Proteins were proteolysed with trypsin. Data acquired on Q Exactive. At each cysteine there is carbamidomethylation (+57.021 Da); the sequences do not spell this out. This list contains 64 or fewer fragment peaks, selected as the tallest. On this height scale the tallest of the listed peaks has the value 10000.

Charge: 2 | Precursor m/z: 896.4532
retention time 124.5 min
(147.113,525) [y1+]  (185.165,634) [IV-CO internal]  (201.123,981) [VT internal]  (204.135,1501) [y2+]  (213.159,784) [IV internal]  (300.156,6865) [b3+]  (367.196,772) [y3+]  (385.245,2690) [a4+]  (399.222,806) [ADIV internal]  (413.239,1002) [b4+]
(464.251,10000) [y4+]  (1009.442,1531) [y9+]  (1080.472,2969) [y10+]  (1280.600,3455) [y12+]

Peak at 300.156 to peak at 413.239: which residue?
The interval measures 113.083 and matches leucine or isoleucine (L/I), residue mass 113.084.

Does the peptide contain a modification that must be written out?
No, none.

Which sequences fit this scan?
{"LADIVTVANCGDVPYGK": 0.99}